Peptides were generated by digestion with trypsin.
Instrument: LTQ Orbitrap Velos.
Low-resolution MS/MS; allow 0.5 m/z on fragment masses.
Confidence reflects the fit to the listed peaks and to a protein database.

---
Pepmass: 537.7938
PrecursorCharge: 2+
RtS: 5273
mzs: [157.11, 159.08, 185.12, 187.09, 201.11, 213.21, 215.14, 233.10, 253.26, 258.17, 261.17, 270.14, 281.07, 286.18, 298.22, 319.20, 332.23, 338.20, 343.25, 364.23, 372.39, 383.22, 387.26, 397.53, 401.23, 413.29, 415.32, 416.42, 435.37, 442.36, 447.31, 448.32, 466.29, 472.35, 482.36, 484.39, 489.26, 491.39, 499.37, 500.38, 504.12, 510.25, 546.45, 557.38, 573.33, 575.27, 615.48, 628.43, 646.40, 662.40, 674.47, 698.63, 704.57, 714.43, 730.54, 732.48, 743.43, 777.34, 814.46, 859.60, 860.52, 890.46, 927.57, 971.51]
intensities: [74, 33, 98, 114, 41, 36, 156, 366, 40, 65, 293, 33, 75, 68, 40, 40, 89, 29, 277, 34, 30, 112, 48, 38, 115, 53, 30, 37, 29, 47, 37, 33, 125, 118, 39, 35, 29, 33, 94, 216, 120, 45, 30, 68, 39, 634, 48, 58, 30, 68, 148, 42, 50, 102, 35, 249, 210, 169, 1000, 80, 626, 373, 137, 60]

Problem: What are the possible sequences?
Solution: FLADEGVPVK (strong, 90%)

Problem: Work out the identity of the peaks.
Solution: a2 at 233.10, b2 at 261.17, b3 at 332.23, y3 at 343.25, y4 at 442.36, b4 at 447.31, y5-17 at 482.36, y5 at 499.37, y6 at 628.43, b7-18 at 714.43, b7 at 732.48, y7 at 743.43, y8 at 814.46, y9 at 927.57